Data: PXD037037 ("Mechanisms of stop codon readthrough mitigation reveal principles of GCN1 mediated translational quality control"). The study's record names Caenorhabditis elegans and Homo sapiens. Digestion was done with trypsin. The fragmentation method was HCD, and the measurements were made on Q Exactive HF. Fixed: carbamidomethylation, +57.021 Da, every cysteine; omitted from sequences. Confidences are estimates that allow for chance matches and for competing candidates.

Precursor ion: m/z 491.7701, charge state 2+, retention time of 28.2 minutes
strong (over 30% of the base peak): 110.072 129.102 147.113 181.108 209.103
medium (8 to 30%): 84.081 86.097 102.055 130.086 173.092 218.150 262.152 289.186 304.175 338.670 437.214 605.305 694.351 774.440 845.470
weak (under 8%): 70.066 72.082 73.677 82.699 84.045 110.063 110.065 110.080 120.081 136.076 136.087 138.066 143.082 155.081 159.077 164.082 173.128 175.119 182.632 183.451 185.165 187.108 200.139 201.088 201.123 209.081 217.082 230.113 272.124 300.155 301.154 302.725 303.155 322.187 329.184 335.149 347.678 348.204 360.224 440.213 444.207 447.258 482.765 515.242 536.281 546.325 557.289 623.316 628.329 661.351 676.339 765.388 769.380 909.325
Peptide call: HAIDVSAAAK
Probability correct: 0.99
Other contenders: none
Modified residues: none; Calculated monoisotopic mass: 981.5243 Da; Intensity explained: 80%; Backbone bonds with an ion: 9 of 9; Protein: Large ribosomal subunit protein eL28 (rpl-28, Q21930); Organism: Caenorhabditis elegans
Peak annotations: {"imm(V)": 72.08, "imm(K-NH3)": 84.08, "imm(L/I)": 86.10, "imm(H)": 110.07, "y1-H2O": 129.10, "y1-NH3": 130.09, "AA internal": 143.08, "y1": 147.11, "SA internal": 159.08, "a2": 181.11, "VS internal": 187.11, "y2-H2O": 200.14, "y2-NH3": 201.12, "b2": 209.10, "y2": 218.15, "SAA internal": 230.11, "y3": 289.19, "AID internal": 300.16, "b6-H2O++": 303.16, "b3-H2O": 304.18, "b3": 322.19, "VSAA internal": 329.18, "b7-H2O++": 338.67, "b7++": 347.68, "y4": 360.22, "b4": 437.21, "y5": 447.26, "precursor-H2O++": 482.77, "b5": 536.28, "y6": 546.33, "b6-H2O": 605.31, "b6": 623.32, "y7": 661.35, "b7-H2O": 676.34, "b7": 694.35, "b8": 765.39, "y8": 774.44, "y9": 845.47}